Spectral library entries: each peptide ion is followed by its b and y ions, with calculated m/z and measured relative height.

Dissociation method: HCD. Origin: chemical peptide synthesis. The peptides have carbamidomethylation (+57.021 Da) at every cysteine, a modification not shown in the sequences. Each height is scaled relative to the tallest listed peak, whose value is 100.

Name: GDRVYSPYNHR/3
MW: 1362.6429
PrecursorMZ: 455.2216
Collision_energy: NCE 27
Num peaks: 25
156.593 3 y2^2+
175.119 17 y1
213.614 4 y3^2+
295.146 3 y4^2+
296.148 4 b5^2+
312.178 20 y2
329.157 9 b3
339.664 16 b6^2+
343.672 100 y5^2+
387.188 15 y6^2+
388.190 39 b7^2+
426.221 93 y3
428.225 19 b4
468.720 1 y7^2+
469.722 3 b8^2+
589.284 64 y4
591.289 36 b5
595.273 2 b10^2+
596.305 2 y9^2+
678.321 91 b6
686.337 82 y5
773.369 11 y6
775.373 1 b7
938.437 4 b8
1052.480 3 b9

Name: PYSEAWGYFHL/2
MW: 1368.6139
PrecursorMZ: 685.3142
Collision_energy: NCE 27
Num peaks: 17
261.123 33 b2
269.161 28 y2
348.155 17 b3
416.229 10 y3
477.198 13 b4
548.235 13 b5
579.293 6 y4
619.767 13 b10^2+
636.314 30 y5
734.314 10 b6
822.393 28 y6
893.430 25 y7
954.399 4 b8
1022.473 9 y8
1101.468 6 b9
1109.505 100 y9
1272.568 31 y10

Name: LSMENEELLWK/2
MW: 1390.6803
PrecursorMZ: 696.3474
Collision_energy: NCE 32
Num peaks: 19
147.113 46 y1
201.123 61 b2
332.164 4 b3
333.192 100 y2
446.276 53 y3
461.206 5 b4
559.360 35 y4
596.289 9 y9^2+
639.805 2 y10^2+
688.403 32 y5
704.292 4 b6
817.445 30 y6
833.335 7 b7
931.488 86 y7
946.419 9 b8
1059.503 2 b9
1060.531 82 y8
1191.571 47 y9
1278.604 53 y10

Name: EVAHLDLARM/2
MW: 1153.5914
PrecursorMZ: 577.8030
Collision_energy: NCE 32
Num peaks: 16
150.058 10 y1
229.118 17 b2
300.155 11 b3
377.197 7 y3
428.229 72 y7^2+
437.214 22 b4
463.747 34 y8^2+
490.281 34 y4
503.277 19 b9^2+
513.282 7 y9^2+
550.298 7 b5
605.308 66 y5
665.325 11 b6
718.392 100 y6
855.451 39 y7
926.488 48 y8

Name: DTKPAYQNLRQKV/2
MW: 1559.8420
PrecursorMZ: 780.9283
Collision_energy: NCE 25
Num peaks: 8
345.177 7 b3
608.844 79 y10^2+
672.891 36 y11^2+
722.389 50 b12^2+
723.415 100 y12^2+
885.526 7 y7
1048.590 7 y8
1216.680 86 y10

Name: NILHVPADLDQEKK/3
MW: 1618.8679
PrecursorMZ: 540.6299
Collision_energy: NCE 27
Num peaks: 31
147.113 8 y1
228.134 43 b2
266.658 5 y4^2+
275.208 16 y2
289.176 2 b5^2+
324.172 6 y5^2+
341.218 12 b3
380.714 40 y6^2+
404.250 3 y3
430.735 7 b8^2+
438.227 5 y7^2+
478.277 17 b4
522.272 38 y9^2+
532.309 12 y4
544.790 4 b10^2+
571.806 25 y10^2+
577.346 34 b5
640.336 52 y11^2+
647.336 36 y5
673.341 4 b12^2+
696.878 100 y12^2+
745.436 5 b7
753.420 6 y13^2+
760.420 15 y6
860.462 31 b8
875.447 16 y7
946.484 6 y8
973.547 3 b9
1043.537 81 y9
1088.573 3 b10
1142.605 13 y10

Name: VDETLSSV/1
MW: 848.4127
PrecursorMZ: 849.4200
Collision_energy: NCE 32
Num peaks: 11
118.086 4 y1
205.118 29 y2
215.103 96 b2
292.150 21 y3
344.145 75 b3
405.234 10 y4
445.193 100 b4
506.282 5 y5
558.277 26 b5
645.309 12 b6
732.341 5 b7

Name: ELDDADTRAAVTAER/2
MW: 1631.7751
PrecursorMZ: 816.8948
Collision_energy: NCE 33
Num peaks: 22
175.119 23 y1
243.134 2 b2
304.162 1 y2
375.199 2 y3
437.249 2 y8^2+
476.246 5 y4
487.773 100 y9^2+
545.286 2 y10^2+
575.315 3 y5
580.805 36 y11^2+
629.799 2 b12^2+
638.318 36 y12^2+
646.352 6 y6
695.831 4 y13^2+
717.389 11 y7
752.374 9 y14^2+
916.401 2 b8
1058.475 1 b10
1157.543 3 b11
1258.591 3 b12
1329.628 1 b13
1458.671 5 b14

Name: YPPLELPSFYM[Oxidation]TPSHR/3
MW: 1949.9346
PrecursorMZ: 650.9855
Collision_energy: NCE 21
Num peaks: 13
261.123 25 b2
496.263 5 y4
597.310 13 y5
619.785 7 y10^2+
676.327 3 y11^2+
713.387 3 b6
740.848 5 y12^2+
744.346 3 y6
797.390 3 y13^2+
845.917 100 y14^2+
894.443 2 y15^2+
1044.540 3 b9
1238.562 3 y10

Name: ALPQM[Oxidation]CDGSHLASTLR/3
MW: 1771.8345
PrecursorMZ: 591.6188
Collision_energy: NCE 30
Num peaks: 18
175.119 14 y1
185.128 21 b2
389.251 2 y3
399.235 17 y7^2+
471.262 31 y9^2+
476.283 31 y4
528.775 5 y10^2+
547.320 81 y5
557.226 2 b10^2+
608.791 17 y11^2+
660.404 55 y6
682.308 52 y12^2+
746.338 14 y13^2+
794.864 100 y14^2+
797.463 10 y7
941.516 14 y9
1056.543 7 y10
1216.574 10 y11